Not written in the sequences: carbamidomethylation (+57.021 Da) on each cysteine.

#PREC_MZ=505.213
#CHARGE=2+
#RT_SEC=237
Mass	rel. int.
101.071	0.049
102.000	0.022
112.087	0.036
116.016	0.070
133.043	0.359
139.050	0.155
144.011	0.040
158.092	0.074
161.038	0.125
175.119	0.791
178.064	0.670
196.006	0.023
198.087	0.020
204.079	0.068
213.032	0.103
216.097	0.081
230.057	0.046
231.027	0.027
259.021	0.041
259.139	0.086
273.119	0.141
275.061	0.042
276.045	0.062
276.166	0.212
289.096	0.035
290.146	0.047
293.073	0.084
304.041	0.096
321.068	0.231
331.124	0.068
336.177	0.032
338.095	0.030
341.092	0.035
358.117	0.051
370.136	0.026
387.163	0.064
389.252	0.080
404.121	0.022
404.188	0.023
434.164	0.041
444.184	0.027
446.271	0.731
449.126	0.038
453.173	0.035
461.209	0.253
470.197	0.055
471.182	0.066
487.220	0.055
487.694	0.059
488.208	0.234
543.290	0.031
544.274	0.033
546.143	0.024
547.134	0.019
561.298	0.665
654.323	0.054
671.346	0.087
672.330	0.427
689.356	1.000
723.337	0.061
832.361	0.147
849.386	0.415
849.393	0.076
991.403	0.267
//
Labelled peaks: 175.119 = y(1) | 276.166 = y(2) | 389.252 = y(3) | 446.271 = y(4) | 561.298 = y(5) | 689.356 = y(6) | 849.386 = y(7) | 321.068 = b(2) | 449.126 = b(3) | 158.092 = y(1)-NH3 | 259.139 = y(2)-NH3 | 543.290 = y(5)-H2O | 544.274 = y(5)-NH3 | 671.346 = y(6)-H2O | 672.330 = y(6)-NH3 | 336.177 = y(6)-H2O²⁺ | 832.361 = y(7)-NH3 | 546.143 = b(4)-H2O | 133.043 = a(1) | 293.073 = a(2) | 289.096 = int. CQ | 404.121 = int. CQD | 101.071 = immonium Q | 112.087 = immonium R-NH3
What it could be:
#1 CCQDGLTR - near certain
Modifications: only the fixed ones
Backbone bonds with an ion: 7 of 7
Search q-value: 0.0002
Precursor neutral mass: 1008.411 Da

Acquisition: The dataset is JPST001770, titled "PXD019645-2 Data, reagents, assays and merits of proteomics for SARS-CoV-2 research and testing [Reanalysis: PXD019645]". Enzyme: trypsin. Instrument | Orbitrap Fusion Lumos.